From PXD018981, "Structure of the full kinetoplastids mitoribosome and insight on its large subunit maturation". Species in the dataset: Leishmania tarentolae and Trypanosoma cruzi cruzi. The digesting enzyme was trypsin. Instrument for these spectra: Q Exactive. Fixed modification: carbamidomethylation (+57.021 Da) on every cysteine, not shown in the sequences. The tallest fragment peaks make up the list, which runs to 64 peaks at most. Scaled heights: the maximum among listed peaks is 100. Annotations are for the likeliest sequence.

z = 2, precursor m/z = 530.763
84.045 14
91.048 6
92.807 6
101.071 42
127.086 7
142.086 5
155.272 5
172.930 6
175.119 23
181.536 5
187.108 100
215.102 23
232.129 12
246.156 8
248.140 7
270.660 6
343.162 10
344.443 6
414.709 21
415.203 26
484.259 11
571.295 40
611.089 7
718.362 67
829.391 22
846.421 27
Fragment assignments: 175.119: y1 +R, 246.156: y2 +A, 484.259: y4 +TH, 571.295: y5 +S, 718.362: y6 +F, 846.421: y7 +Q, 215.102: b2 +DV, 343.162: b3 +Q, 829.391: y7-NH3, 414.709: y7-H2O++, 415.203: y7-NH3++, 187.108: a2, 84.045: immonium Q-NH3, 101.071: immonium Q
Sequences that fit:
1) DVQFSTHAR, confident, 99%
Formula: C45H69N15O15; Calculated mass: 1059.5098 Da; Intensity explained: 85%; Protein's organism: Trypanosoma cruzi; Measured neutral mass: 1059.511 Da; Order taken from the database: D1-V2, T6-H7